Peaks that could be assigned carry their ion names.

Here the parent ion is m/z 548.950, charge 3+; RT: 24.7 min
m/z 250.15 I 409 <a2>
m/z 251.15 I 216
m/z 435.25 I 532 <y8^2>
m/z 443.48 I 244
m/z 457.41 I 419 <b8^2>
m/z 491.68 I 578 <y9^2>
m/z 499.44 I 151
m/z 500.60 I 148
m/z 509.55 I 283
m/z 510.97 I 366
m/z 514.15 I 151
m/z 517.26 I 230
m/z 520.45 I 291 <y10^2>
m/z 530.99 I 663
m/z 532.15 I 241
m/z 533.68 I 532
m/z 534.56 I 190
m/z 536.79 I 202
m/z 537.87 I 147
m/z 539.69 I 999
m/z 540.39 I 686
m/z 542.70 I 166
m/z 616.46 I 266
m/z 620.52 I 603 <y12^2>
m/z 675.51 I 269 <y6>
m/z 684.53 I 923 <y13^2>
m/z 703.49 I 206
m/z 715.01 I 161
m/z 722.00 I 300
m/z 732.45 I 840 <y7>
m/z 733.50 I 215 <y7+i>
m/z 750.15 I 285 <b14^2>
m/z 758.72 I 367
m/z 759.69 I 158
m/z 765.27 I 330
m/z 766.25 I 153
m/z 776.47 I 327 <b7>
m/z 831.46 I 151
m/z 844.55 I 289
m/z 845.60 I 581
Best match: [Carbamidomethyl]-GYKAEGLHGDITQAK
Chance of being right: 0.75
Alternative assignments: none

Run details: The sample analysed here came from Staphylococcus aureus subsp. aureus str. Newman. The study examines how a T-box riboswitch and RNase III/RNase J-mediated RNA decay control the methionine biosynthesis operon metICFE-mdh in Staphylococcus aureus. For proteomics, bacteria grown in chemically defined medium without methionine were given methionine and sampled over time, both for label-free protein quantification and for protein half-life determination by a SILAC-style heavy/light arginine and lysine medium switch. Sample conditions: strain: Newman; material: cells; medium: chemically defined medium without methionine; treatment: methionine addition after methionine deprivation; dose: 10 mM methionine; time: 240 min after methionine addition; method: Orbitrap Elite, label-free. Digestion enzyme: trypsin. Note that fragmentation was by CID. The fragment scans are low resolution (about ±0.5 m/z).